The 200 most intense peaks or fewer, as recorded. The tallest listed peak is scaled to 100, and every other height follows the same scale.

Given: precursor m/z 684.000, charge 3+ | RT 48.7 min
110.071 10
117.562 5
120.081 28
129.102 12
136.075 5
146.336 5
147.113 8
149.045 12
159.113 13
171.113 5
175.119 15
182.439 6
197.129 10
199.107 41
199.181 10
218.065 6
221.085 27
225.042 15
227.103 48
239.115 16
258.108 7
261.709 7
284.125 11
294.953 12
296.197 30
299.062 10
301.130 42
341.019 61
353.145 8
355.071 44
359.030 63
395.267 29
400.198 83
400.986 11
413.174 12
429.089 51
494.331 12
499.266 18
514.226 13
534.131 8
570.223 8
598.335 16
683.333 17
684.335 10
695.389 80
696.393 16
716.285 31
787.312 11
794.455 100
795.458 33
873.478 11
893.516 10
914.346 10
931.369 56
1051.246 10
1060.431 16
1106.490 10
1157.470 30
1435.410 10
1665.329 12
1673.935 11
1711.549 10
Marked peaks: 110.07 = imm(H), 136.08 = imm(Y), 197.13 = internal VP, 199.11 = internal PE-CO, 227.10 = internal PE, 239.12 = internal TH, 258.11 = y2-H2O, 284.13 = internal PEG, 296.20 = internal VPV, 301.13 = b2, 395.27 = internal VPVV, 400.20 = b3, 413.17 = y3, 494.33 = internal PVVVV, 514.23 = y4, 570.22 = y11-H2O++, 695.39 = b6, 696.39 = b6 M+1, 716.29 = y6, 787.31 = y7, 794.46 = b7, 795.46 = b7 M+1, 893.52 = b8, 914.35 = y9-NH3, 931.37 = y9, 1060.43 = y10, 1157.47 = y11
Peptide: YHVPVVVVPEGSASDTHEQ (98%)
Modifications: none
Molecular formula: C90H136N24O31
Backbone bonds with an ion: 11 of 18
Protein: Dolichyl-diphosphooligosaccharide--protein glycosyltransferase subunit 2 (RPN2, P04844)
Protein's organism: Homo sapiens
Residues whose order the peaks leave open: Y1-H2, P4-V6, G11-S12, S14-D15, H17-Q19

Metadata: In terms of species, the sample is from Homo sapiens. MS/MS fragmentation: HCD.